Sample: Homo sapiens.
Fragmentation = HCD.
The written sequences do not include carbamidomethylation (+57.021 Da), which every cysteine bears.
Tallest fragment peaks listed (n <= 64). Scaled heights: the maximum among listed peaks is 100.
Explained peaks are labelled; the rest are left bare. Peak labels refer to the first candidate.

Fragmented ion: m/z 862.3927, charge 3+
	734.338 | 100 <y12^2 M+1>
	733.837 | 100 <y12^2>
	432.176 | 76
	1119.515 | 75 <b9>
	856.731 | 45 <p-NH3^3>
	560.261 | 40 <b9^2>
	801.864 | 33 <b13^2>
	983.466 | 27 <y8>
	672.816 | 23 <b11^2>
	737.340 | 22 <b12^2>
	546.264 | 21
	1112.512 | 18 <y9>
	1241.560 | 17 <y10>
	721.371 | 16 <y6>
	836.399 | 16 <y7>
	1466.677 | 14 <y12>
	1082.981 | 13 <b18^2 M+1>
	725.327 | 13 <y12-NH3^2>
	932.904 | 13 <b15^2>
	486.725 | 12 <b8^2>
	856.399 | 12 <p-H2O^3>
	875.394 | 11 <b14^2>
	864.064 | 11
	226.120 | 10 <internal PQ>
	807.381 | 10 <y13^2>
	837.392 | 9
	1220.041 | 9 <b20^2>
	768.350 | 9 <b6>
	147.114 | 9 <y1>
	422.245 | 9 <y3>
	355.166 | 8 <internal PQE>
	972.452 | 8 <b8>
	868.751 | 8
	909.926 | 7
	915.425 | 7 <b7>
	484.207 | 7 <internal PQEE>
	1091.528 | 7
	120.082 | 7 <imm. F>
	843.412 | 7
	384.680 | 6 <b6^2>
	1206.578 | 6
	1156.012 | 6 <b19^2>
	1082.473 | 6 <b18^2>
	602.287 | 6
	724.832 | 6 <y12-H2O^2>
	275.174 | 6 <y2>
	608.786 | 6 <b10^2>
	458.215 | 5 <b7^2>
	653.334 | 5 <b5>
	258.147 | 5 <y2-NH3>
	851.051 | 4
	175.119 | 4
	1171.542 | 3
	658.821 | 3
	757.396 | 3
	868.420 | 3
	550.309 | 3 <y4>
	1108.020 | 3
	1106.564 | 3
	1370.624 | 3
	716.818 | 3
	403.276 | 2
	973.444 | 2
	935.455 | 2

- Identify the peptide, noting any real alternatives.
  LMDRHDFGFPQEEFDGNQFQK
Confidence in the match: very high

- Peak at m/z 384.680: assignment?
  The m/z 384.680 peak is b6^2, meaning the first 6 residues (LMDRHD), charge 2+.

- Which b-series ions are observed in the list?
  b5, b6, b7, b8, b9, b10, b11, b12, b13, b14, b15, b18, b19 and b20.

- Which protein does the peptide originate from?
  Interferon alpha-1/13 (IFNA1, P01562), residues 53 to 73.

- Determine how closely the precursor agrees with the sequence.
  Against the calculated m/z of 862.3887, the error is +4.7 ppm.